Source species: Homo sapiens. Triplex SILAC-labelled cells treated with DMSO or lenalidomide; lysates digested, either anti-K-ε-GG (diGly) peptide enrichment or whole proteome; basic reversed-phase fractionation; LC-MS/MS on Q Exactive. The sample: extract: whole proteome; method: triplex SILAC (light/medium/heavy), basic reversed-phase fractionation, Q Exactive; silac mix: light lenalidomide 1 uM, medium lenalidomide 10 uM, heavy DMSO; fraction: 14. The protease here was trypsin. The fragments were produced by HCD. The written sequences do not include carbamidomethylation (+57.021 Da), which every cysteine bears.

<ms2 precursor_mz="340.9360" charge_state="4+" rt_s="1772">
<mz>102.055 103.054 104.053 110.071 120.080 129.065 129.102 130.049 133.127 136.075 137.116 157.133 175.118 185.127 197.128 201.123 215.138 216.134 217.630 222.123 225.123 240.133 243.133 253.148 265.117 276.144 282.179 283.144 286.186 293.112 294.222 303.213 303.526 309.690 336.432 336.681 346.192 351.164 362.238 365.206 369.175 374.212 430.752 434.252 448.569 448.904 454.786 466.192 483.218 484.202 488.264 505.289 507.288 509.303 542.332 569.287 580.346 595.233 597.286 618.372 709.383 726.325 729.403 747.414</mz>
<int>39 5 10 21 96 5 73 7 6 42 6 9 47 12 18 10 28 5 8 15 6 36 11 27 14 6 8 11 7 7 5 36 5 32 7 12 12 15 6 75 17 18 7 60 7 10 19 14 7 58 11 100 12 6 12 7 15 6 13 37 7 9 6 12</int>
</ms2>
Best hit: QKEDLELAMKR
Estimated confidence: 0.99
Other contenders: none in contention
Modifications: none; Elemental formula: C57H101N17O19S; Theoretical neutral mass: 1359.7180 Da; Explained intensity: 67%; Bonds covered: 8 of 10; Protein: Serine/threonine-protein kinase 10 (STK10, O94804); Protein positions: 702-712; Protein's organism: Homo sapiens
Matched peaks:
102.055 Imm-E
104.053 Imm-M
120.080 b2-H2O^2
157.133 int. LA-CO
175.118 y1
185.127 int. LA
215.138 int. LE-CO
217.630 y3^2
225.123 int. LE-H2O
240.133 b2-NH3
243.133 int. LE
253.148 y4^2
286.186 y2-NH3
303.213 y2
309.690 y5^2
336.432 precursor-H2O^4
336.681 precursor-NH3^4
365.206 y6-H2O^2
369.175 b3-NH3
374.212 y6^2
430.752 y7^2
434.252 y3
483.218 b4-H2O
484.202 b4-NH3
488.264 y8^2
505.289 y4
597.286 b5-NH3
618.372 y5
726.325 b6-NH3
729.403 y6-H2O
747.414 y6